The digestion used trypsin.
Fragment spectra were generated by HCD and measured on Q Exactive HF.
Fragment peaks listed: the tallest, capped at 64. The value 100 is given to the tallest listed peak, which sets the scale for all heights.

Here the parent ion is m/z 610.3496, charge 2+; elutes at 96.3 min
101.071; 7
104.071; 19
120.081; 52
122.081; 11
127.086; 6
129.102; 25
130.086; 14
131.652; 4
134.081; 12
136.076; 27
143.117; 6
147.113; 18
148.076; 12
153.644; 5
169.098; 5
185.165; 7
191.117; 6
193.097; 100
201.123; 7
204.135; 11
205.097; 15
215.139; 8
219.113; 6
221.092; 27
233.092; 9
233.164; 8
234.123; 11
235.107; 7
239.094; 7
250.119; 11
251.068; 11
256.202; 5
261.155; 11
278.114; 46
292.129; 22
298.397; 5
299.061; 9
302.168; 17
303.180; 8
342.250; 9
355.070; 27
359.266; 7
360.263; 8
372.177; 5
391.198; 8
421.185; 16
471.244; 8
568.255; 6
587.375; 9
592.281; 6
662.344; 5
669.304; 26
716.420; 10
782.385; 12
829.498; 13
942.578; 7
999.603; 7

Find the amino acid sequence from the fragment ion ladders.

Precursor: m/z 610.3496; charge: 2+; neutral mass: 1218.685 Da.

y ladder, starting at 19.018 for water plus a proton, read from the C-terminus:
y1 147.113: +128.095 = K
y3 359.266: +212.153 = perhaps L/I + V (order unknown)
y5 587.375: +228.109 = perhaps D + L/I, or E + V, or M + P (order unknown)
y6 716.420: +129.045 = E
y7 829.498: +113.078 = L/I
y8 942.578: +113.080 = L/I
y9 999.603: +57.025 = G
Whole peptide (MH+) minus the last y ion: 220.09 = Y with the terminal +57.02

From a start of one proton (1.007), the b ions read from the N-terminal end:
b1 221.092: +220.085 = Y with the terminal +57.02
b2 278.114: +57.022 = G
b3 391.198: +113.084 = L/I

Sequence with mass gaps: [Carbamidomethyl]-YGLLE[228.109 Da][212.153 Da]K. Read L as L or I.

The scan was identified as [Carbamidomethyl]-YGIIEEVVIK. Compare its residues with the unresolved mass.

- EV: calculated 228.111, observed 228.109
- VI: calculated 212.152, observed 212.153
Peptide mass: 1218.686 Da (calculated).

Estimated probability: 85%
What each peak is: y1 (147.113), y3 (359.266), y5 (587.375), y6 (716.420), y7 (829.498), y8 (942.578), y9 (999.603), b1 (221.092), b2 (278.114), b3 (391.198), y1-H2O (129.102), y1-NH3 (130.086), a1 (193.097), a2 (250.119), int(IEE) (372.177), int(IEEV) (471.244), Y immonium (136.076)